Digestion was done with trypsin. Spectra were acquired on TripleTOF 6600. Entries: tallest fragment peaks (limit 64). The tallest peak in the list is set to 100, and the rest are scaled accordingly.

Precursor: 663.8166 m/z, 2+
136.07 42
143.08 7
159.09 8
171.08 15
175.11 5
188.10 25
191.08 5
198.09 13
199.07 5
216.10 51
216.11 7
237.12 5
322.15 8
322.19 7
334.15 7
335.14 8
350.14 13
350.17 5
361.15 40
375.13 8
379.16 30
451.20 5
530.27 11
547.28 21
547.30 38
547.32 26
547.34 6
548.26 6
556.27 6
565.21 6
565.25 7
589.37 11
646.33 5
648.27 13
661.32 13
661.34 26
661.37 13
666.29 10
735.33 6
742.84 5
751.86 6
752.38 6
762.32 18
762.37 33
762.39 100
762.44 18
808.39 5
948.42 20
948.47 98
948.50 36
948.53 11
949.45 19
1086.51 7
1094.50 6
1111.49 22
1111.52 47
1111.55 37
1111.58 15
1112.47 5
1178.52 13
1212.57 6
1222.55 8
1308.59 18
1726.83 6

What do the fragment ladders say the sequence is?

Precursor record: m/z 663.8166 | charge 2+ | neutral mass 1325.619 Da.

Beginning at water plus a proton (19.018), read the y ions from the C-terminus:
y2 322.19: +303.17 = possibly F + R
y4 547.30: +225.11 = possibly P + Q
y5 661.34: +114.04 = N
y6 762.39: +101.05 = T
y7 948.47: +186.08 = W
y8 1111.52: +163.05 = Y
y9 1212.57: +101.05 = T
MH+ - last y ion: 114.06 = N

b ladder (N-terminus first), start = proton (1.007):
b2 216.10: +215.09 = possibly N + T, or Q + S
b3 379.16: +163.06 = Y
b4 565.25: +186.09 = W
b5 666.29: +101.04 = T

These steps get as far as NTYWTN{225.11}{303.17}, leaving the gaps open.

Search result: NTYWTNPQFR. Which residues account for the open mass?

- PQ: calculated 225.111, observed 225.11
- FR: calculated 303.170, observed 303.17
Whole peptide: calculated 1325.615 Da, measured 1325.619.

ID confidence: 99%
Fragment assignments: 136.07 (Y immonium), 159.09 (W immonium), 188.10 (a2), 198.09 (b2-H2O), 199.07 (b2-NH3), 216.10 (b2), 322.19 (y2), 361.15 (b3-H2O), 379.16 (b3), 451.20 (TYW internal), 530.27 (y4-NH3), 547.30 (y4), 556.27 (y8++), 565.25 (b4), 648.27 (b5-H2O), 661.34 (y5), 666.29 (b5), 762.32 (b6-H2O), 762.39 (y6), 948.47 (y7), 1094.50 (y8-NH3), 1111.52 (y8), 1212.57 (y9)